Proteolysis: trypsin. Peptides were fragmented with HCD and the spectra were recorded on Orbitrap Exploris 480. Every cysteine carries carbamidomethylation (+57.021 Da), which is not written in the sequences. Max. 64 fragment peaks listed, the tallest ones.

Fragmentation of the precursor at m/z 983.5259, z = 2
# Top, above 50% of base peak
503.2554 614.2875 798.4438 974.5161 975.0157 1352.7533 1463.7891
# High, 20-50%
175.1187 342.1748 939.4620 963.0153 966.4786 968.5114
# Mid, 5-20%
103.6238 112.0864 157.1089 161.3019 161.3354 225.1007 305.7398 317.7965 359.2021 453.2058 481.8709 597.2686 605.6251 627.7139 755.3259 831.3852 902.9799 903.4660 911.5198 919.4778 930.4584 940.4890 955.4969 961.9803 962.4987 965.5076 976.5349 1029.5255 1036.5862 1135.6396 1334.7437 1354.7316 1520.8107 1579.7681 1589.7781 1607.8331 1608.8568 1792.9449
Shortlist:
- GSPESRPLLVVQAEGSPSR, 99%
Chemical formula: C83H140N26O29
Theoretical neutral mass: 1965.0280 Da
Bond coverage: 10 of 18
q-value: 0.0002
Neutral mass: 1965.037 Da
Peaks accounted for: 798.4438 = y15^2 | 975.0157 = p-NH3^2 | 1352.7533 = y13 | 503.2554 = y5 | 614.2875 = b6 | 974.5161 = p-H2O^2 | 1463.7891 = b14 | 175.1187 = y1 | 342.1748 = y3-NH3 | 902.9799 = y17-NH3^2 | 1607.8331 = b16 | 1029.5255 = y10 | 930.4584 = y9 | 1334.7437 = b13 | 831.3852 = y8 | 1135.6396 = b11 | 157.1089 = y1-H2O | 359.2021 = y3 | 1036.5862 = b10 | 1520.8107 = b15 | 112.0864 = Imm-R-NH3 | 597.2686 = b6-NH3